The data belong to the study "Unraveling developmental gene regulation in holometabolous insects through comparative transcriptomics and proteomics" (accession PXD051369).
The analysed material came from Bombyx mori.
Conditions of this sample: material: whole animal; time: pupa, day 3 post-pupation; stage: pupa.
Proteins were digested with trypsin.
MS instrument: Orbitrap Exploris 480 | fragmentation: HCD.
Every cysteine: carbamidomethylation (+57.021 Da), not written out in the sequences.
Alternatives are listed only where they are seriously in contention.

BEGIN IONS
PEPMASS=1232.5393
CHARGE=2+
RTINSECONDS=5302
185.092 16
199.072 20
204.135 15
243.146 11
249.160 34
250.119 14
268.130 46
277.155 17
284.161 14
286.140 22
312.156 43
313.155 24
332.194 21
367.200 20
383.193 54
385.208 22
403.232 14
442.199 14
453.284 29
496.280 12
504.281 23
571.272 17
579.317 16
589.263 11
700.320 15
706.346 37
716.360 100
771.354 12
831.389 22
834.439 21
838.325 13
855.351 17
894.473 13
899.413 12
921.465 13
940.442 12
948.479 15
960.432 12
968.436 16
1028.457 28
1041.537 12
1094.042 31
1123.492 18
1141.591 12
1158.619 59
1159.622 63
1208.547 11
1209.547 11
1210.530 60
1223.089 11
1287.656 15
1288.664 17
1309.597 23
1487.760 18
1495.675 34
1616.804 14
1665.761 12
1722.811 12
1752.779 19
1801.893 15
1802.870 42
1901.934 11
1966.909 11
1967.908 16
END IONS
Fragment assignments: 716.36 y7; 1210.53 y11; 1495.68 y13; 504.28 y5; 1309.60 y12; 831.39 y8; 332.19 y3; 1123.49 y10; 855.35 b9; 968.44 b10; 442.20 internal PDTAG; 403.23 y4; 838.33 b9-NH3; 1722.81 y16; 960.43 y9; 940.44 a10
Likeliest peptide: LPDDNGEGGIWVSYEDPDTAGQK picked at isotope +1 [65%]; LPDDN[+0.9840]GEGGIWVSYEDPDTAGQK [20%]